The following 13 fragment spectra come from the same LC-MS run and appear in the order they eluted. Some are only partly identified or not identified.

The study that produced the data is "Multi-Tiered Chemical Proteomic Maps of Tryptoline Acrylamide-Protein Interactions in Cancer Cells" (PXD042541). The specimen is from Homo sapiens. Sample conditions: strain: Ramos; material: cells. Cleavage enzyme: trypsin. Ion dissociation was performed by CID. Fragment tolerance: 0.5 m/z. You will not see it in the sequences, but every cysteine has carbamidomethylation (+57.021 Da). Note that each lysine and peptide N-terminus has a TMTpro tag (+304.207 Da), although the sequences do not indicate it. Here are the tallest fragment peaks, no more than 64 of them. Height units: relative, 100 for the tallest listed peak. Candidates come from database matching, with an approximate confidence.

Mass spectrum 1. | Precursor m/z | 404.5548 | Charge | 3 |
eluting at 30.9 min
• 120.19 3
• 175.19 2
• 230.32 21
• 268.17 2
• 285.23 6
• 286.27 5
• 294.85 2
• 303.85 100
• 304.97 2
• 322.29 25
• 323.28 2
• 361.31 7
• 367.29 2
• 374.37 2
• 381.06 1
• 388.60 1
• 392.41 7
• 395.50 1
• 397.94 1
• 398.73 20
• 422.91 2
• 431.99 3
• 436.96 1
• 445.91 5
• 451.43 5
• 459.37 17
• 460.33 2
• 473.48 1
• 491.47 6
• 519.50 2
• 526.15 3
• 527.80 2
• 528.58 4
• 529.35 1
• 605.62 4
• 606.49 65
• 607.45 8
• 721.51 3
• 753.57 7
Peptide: SVDFHFR (confidence 99%)
Elemental formula: C50[13C]7H83N13[15N]2O14
Bond coverage: 6 of 6
Species: Homo sapiens
Interpreted peaks: y4++ = 303.85 | y4 or b3 = 606.49 | y2 = 322.29 | y3++ = 230.32 | p-H2O+++ = 398.73 | y3 = 459.37 | b4 = 753.57 | y5++ = 361.31 | b1 = 392.41 | b2 = 491.47 | b5++ = 445.91 | y5 = 721.51 | imm(F) = 120.19 | b6++ = 519.50 | y3 iso1 = 460.33

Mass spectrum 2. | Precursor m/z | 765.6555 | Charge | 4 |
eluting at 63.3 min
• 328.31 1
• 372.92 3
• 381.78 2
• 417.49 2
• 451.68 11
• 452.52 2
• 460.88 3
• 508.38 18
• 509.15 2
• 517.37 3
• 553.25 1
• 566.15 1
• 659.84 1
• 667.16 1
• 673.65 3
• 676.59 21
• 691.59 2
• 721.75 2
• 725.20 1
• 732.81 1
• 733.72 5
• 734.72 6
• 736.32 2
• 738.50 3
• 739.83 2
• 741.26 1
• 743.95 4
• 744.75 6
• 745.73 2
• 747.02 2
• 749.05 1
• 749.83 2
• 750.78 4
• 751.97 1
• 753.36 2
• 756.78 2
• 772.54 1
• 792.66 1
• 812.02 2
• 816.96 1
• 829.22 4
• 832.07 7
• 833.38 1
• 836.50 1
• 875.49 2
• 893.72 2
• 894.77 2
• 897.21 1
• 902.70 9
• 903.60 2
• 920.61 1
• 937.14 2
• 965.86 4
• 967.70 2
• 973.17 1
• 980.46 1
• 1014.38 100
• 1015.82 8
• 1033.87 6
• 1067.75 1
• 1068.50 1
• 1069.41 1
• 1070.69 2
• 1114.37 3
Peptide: VLSSAASLPGSELPSSRPEGSQGGELSR (confidence 90%)
Elemental formula: C122[13C]7H216N36[15N]2O47
Bond coverage: 7 of 27
Species: Homo sapiens
Interpreted peaks: y20++ = 1014.38 | y20+++ = 676.59 | b8-H2O++ = 508.38 | b7-H2O = 902.70 | b8-H2O = 1015.82 | b8 = 1033.87 | y19++ = 965.86 | y16++ = 829.22 | b4 = 691.59 | y18++ = 937.14 | y17++ = 893.72 | y21++ = 1070.69 | b7-H2O iso1 = 903.60

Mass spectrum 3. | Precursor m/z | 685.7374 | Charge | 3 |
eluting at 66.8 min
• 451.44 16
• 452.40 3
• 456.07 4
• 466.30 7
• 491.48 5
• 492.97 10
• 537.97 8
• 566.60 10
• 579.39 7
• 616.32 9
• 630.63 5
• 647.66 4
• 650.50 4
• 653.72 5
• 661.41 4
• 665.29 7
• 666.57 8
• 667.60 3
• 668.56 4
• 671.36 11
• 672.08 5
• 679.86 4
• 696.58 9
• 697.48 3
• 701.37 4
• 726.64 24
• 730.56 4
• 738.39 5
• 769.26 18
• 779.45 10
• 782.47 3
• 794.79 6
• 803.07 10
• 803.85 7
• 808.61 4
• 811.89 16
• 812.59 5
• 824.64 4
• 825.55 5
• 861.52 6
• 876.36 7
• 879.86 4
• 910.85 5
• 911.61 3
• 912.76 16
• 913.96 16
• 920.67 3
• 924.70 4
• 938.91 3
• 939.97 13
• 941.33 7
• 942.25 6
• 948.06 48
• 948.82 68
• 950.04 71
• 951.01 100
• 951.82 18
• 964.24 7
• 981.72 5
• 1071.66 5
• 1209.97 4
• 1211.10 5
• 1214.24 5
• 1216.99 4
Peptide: EFDEVFTKK (confidence 90%)
Elemental formula: C77[13C]21H154N14[15N]6O26
Bond coverage: 6 of 8
Species: Homo sapiens
Interpreted peaks: y8++ = 811.89 | y1 = 451.44 | y6-H2O++ = 671.36 | b8++ = 803.07 | y4++ = 566.60 | y3++ = 492.97 | b3 = 696.58 | y5++ = 616.32 | b6 = 1071.66 | b4 = 825.55 | b3 iso1 = 697.48 | y1 iso1 = 452.40

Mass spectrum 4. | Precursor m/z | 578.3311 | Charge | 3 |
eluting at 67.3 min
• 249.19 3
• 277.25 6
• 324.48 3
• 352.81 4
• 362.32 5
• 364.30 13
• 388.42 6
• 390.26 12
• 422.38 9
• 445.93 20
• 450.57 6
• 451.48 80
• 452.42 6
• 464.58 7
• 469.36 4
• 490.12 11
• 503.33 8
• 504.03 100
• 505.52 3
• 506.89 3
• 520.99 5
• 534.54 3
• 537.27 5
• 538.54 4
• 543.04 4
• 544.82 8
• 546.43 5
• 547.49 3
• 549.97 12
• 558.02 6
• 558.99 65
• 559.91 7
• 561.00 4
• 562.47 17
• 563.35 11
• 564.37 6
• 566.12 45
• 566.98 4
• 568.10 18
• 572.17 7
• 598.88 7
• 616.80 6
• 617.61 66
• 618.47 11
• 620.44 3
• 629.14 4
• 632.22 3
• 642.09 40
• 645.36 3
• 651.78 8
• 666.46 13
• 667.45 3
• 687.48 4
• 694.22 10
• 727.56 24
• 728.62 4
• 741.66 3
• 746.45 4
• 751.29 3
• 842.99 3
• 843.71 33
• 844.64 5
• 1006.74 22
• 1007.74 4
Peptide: QIAPEYFEK (confidence 98%)
Elemental formula: C69[13C]14H127N13[15N]4O22
Bond coverage: 5 of 8
Species: Homo sapiens
Interpreted peaks: b6++ = 504.03 | y1 = 451.48 | b3 = 617.61 | y6++ = 558.99 | b8++ = 642.09 | b5 = 843.71 | y3 = 727.56 | b6 = 1006.74 | y4++ = 445.93 | y2-H2O = 562.47 | y3++ = 364.30 | y6-H2O++ = 549.97 | b3 iso1 = 618.47 | b5++ = 422.38 | y1 iso1 = 452.42 | b2 = 546.43 | b5 iso1 = 844.64 | b6 iso1 = 1007.74 | y3 iso1 = 728.62

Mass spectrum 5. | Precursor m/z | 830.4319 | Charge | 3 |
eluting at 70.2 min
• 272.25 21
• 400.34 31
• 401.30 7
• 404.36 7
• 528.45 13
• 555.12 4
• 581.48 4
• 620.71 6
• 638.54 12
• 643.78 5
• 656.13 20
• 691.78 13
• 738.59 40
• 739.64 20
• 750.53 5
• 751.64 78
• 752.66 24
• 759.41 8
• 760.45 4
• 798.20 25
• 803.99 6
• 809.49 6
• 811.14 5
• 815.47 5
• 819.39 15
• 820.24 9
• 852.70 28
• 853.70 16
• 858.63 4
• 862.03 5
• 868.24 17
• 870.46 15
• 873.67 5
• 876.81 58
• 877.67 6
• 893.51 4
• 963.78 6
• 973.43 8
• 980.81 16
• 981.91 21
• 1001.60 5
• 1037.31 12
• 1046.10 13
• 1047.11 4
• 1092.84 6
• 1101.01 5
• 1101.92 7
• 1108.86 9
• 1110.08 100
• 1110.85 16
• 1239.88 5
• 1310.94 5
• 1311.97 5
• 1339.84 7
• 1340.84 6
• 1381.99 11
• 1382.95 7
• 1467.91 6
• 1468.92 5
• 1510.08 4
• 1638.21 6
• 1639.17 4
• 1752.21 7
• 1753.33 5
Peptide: VAYIPDEM(+15.99)AAQQNPLQQPR (confidence 99%)
Elemental formula: C102[13C]7H174N28[15N]2O34S
Bond coverage: 14 of 18
Species: Homo sapiens
Interpreted peaks: b4 = 751.64 | b13++ = 876.81 | y6 = 738.59 | y3 = 400.34 | y7 = 852.70 | b4 iso1 = 752.66 | b15++ = 981.91 | y2 = 272.25 | b9++ = 656.13 | y6 iso1 = 739.64 | y7 iso1 = 853.70 | y8 = 980.81 | b12++ = 819.39 | y4 = 528.45 | b10++ = 691.78 | b3 = 638.54 | b10 = 1381.99 | y9 = 1108.86 | b10 iso1 = 1382.95 | y3 iso1 = 401.30 | b1 = 404.36 | b6 = 963.78 | b7 = 1092.84 | b9 iso1 = 1311.97 | b8 = 1239.88 | b9 = 1310.94 | y9++ = 555.12 | y10-H2O++ = 581.48

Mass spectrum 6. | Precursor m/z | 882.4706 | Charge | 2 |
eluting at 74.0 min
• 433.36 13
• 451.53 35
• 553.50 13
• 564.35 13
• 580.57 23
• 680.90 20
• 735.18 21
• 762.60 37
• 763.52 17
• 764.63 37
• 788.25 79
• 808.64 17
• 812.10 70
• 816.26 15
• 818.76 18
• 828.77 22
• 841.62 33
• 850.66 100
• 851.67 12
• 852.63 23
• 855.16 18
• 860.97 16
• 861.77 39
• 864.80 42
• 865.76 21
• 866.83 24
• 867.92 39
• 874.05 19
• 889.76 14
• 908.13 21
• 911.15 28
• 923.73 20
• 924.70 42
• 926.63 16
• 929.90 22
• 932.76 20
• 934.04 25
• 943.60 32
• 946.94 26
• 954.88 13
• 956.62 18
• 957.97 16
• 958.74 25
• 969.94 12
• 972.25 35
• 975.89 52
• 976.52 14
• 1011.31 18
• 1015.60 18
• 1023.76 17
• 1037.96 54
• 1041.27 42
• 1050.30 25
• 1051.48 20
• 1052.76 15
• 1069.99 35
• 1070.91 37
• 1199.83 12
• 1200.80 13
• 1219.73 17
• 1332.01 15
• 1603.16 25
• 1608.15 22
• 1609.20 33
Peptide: QMMIDEFNK (confidence 90%)
Elemental formula: C65[13C]14H128N14[15N]4O22S2
Bond coverage: 8 of 8
Species: Homo sapiens
Interpreted peaks: y6 = 1069.99 | y1 = 451.53 | y4 = 841.62 | b5 = 923.73 | y5 = 956.62 | b4 = 808.64 | b6 = 1052.76 | y8 = 1332.01 | y7 = 1200.80 | b1 = 433.36 | b2 = 564.35 | b7 = 1199.83

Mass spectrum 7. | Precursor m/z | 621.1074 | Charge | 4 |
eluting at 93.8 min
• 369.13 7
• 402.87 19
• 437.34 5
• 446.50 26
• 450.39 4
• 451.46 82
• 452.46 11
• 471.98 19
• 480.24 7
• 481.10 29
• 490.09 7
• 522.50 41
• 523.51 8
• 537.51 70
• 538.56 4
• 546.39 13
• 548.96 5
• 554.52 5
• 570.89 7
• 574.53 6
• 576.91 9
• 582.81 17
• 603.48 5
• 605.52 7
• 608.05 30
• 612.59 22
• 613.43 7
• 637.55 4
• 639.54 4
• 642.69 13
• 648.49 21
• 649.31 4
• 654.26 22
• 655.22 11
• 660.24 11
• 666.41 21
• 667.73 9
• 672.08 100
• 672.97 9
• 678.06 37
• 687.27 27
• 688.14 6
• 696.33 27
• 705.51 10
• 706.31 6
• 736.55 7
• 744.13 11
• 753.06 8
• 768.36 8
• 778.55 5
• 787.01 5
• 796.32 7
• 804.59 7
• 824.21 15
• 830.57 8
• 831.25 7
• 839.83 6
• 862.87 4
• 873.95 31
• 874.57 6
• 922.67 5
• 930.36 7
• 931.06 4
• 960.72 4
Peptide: SSPEVSSINQEALVLTAK (confidence 90%)
Elemental formula: C96[13C]14H187N23[15N]4O36
Bond coverage: 8 of 17
Species: Homo sapiens
Interpreted peaks: y1 = 451.46 | y2 = 522.50 | b14++ = 873.95 | y10++ = 696.33 | b13++ = 824.21 | y1 iso1 = 452.46 | b4 = 705.51 | b10++ = 667.73 | y2 iso1 = 523.51 | y4 = 736.55 | b5 = 804.59

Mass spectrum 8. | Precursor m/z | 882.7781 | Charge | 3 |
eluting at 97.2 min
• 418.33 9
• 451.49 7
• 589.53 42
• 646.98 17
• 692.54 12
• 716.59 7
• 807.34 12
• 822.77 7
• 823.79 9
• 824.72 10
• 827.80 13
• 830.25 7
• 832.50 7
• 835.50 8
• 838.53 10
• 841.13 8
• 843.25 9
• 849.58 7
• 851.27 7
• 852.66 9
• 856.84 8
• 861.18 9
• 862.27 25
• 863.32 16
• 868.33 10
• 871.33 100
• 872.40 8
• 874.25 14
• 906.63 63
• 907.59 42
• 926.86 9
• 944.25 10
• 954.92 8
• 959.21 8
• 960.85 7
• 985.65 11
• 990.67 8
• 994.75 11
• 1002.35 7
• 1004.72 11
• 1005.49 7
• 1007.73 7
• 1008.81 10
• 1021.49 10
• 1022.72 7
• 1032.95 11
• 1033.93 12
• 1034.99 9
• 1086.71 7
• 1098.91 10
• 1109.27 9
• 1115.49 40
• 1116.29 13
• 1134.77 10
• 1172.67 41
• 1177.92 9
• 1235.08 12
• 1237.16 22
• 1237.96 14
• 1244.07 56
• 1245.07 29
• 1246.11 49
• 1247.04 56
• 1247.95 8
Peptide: IGALGFSGAFEDRDPTQFEER (confidence 99%)
Elemental formula: C111[13C]7H177N29[15N]2O38
Bond coverage: 9 of 20
Species: Homo sapiens
Interpreted peaks: b14++ = 871.33 | y7 = 906.63 | y7 iso1 = 907.59 | y9++ or y15-H2O+++ = 589.53 | y20++ = 1115.49 | y10++ = 646.98 | b17++ = 1033.93 | y17++ = 994.75 | y8 = 1021.49 | b1 = 418.33 | a6 = 835.50 | y19++ = 1086.71 | b5 = 716.59 | b8 = 1007.73

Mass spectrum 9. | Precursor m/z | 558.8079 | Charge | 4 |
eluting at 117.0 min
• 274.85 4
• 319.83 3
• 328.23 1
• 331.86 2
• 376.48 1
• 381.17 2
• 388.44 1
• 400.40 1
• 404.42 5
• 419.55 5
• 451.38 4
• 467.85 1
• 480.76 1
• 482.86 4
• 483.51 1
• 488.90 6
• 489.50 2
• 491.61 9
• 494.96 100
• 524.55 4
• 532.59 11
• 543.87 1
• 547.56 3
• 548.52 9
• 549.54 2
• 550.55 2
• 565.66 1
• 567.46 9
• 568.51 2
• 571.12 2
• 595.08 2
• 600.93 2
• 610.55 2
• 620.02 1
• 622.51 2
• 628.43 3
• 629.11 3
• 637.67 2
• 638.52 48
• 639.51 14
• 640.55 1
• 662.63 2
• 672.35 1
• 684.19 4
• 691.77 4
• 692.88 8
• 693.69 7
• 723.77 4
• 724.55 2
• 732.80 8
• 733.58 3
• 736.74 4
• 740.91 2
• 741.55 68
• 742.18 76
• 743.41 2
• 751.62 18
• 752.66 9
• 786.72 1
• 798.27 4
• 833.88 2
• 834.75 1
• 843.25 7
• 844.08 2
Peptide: SPPSYSVLYPSSDPK (confidence 65%)
Interpreted peaks: b11++ = 742.18 | y2 = 548.52 | b11-H2O++ = 732.80 | y1 = 451.38 | y2 iso1 = 549.54

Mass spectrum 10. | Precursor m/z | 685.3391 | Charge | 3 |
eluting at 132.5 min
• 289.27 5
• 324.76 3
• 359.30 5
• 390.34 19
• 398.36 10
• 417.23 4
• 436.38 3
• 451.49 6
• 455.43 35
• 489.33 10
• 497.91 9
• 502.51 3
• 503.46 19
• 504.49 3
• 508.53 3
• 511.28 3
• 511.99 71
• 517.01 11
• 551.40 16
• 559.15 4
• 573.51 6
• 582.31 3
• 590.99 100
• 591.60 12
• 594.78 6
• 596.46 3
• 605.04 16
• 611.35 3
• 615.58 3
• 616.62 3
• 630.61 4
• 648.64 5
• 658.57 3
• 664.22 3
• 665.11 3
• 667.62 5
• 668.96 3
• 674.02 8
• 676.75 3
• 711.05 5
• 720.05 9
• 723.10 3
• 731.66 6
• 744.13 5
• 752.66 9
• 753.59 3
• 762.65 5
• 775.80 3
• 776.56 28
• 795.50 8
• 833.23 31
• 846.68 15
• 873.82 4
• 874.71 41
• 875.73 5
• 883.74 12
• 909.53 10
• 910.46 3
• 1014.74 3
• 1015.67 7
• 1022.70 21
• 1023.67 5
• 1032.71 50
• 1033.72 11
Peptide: MDPM(+15.99)NIWDDIITNR (confidence 90%); M(+15.99)DPMNIWDDIITNR (confidence 10%)
Elemental formula: C82[13C]7H141N21[15N]2O28S2
Bond coverage: 11 of 13
Species: Homo sapiens
Interpreted peaks, taking the likeliest candidate: b6++ = 511.99 | y8 = 1032.71 | b12-H2O++ = 874.71 | b5++ = 455.43 | b11++ = 833.23 | b10++ = 776.56 | b6 = 1022.70 | y4 = 503.46 | y3 = 390.34 | b2 = 551.40 | b7++ = 605.04 | y7 = 846.68 | b12++ = 883.74 | y8++ = 517.01 | y8 iso1 = 1033.72 | b5 = 909.53 | b4++ = 398.36 | y12++ = 752.66 | b9++ = 720.05 | b4 = 795.50 | y6 = 731.66 | y9++ = 573.51 | b6 iso1 = 1023.67 | y2 = 289.27 | b5 iso1 = 910.46 | y5 = 616.62 | b1 = 436.38 | y4 iso1 = 504.49

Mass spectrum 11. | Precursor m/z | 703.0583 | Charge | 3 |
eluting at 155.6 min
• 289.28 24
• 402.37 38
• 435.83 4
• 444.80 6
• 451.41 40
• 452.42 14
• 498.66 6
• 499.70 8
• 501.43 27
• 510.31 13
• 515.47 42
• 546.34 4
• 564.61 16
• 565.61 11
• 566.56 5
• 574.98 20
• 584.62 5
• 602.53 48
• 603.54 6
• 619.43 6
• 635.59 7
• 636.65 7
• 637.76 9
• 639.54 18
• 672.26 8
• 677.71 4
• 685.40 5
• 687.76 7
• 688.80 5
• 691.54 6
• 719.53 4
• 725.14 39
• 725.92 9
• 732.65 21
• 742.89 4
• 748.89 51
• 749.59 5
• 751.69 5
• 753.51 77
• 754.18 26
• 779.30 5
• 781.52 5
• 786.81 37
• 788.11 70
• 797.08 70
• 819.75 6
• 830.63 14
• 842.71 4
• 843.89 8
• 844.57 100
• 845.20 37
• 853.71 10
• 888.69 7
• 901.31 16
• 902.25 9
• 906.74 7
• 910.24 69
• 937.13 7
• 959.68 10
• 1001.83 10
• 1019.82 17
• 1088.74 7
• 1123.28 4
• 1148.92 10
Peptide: NSLISSLEEEVSILNR (confidence 99%)
Elemental formula: C84[13C]7H156N22[15N]2O32
Bond coverage: 12 of 15
Species: Homo sapiens
Interpreted peaks: b11++ = 753.51 | b12-H2O++ = 788.11 | b12++ = 797.08 | b14++ = 910.24 | y5 = 602.53 | y4 = 515.47 | y3 = 402.37 | y15++ = 845.20 | y2 = 289.28 | b4 = 732.65 | b8++ = 574.98 | b9++ = 639.54 | b7 = 1019.82 | b14-H2O++ = 901.31 | y7 = 830.63 | b8 = 1148.92 | y8 = 959.68 | b7-H2O = 1001.83 | b13++ = 853.71 | b6 = 906.74 | y9 = 1088.74 | b6-H2O = 888.69 | y5 iso1 = 603.54 | b3 = 619.43 | b5 = 819.75

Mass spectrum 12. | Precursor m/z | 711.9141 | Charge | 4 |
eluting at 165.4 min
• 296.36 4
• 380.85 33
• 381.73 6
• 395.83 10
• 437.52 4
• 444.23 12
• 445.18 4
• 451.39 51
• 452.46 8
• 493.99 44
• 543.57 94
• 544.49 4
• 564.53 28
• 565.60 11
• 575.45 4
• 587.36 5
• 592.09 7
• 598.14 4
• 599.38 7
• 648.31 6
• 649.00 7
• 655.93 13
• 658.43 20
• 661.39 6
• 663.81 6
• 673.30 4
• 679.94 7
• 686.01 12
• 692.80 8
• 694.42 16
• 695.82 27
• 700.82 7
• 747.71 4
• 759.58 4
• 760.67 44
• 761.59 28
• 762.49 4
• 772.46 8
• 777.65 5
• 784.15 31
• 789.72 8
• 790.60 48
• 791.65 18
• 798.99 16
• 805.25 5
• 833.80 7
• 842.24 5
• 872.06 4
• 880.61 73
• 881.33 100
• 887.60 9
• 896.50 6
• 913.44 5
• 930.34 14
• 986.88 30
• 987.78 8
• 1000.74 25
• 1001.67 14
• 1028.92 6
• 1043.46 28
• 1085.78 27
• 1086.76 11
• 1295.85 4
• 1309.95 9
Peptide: DLQEPVVPDPDVSIYLPVLK (confidence 99%)
Elemental formula: C120[13C]14H216N24[15N]4O38
Bond coverage: 11 of 19
Species: Homo sapiens
Interpreted peaks: b7++ = 543.57 | y13++ = 880.61 | y1 = 451.39 | b4 = 790.60 | b6++ = 493.99 | y4 = 760.67 | y4++ = 380.85 | b15++ = 986.88 | b16++ = 1043.46 | y4 iso1 = 761.59 | y2 = 564.53 | b7 = 1085.78 | b4 iso1 = 791.65 | y14++ = 930.34 | b7 iso1 = 1086.76 | y2 iso1 = 565.60 | b4++ = 395.83 | b5 = 887.60 | y1 iso1 = 452.46 | b4-H2O = 772.46 | b3 = 661.39 | b12++ = 805.25 | y5++ = 437.52 | y7++ = 575.45

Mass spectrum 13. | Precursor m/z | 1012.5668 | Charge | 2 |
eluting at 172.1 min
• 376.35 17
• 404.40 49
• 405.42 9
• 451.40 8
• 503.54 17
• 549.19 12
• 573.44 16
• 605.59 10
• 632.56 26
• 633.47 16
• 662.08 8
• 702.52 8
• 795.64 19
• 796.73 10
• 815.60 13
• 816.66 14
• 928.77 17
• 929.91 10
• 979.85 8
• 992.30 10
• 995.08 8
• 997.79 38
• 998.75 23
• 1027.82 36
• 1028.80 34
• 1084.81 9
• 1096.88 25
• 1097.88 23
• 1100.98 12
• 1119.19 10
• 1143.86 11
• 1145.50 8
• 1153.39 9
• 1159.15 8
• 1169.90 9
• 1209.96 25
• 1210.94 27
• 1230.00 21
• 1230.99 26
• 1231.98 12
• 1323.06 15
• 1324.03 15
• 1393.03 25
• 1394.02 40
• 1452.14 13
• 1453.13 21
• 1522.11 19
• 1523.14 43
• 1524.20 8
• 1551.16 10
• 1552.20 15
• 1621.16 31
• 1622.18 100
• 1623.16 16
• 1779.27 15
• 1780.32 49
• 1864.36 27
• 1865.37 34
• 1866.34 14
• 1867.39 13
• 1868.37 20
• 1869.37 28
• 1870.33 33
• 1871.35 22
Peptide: VVEYSDVILEVLDAR (confidence 99%)
Elemental formula: C85[13C]7H151N19[15N]2O29
Bond coverage: 11 of 14
Species: Homo sapiens
Interpreted peaks: b1 = 404.40 | a11 = 1523.14 | b6 = 997.79 | y9 = 1027.82 | y14 = 1621.16 | b3 = 632.56 | b7 = 1096.88 | b8 = 1209.96 | y12 = 1393.03 | b6 iso1 = 998.75 | y11 = 1230.00 | b4 = 795.64 | y13 = 1522.11 | y8 = 928.77 | b2 = 503.54 | b9 iso1 = 1324.03 | b9 = 1323.06 | b13 = 1779.27 | b10 = 1452.14 | y7 = 815.60 | b11 = 1551.16 | y8 iso1 = 929.91 | b4 iso1 = 796.73 | b1 iso1 = 405.42 | y6 = 702.52 | b6-H2O = 979.85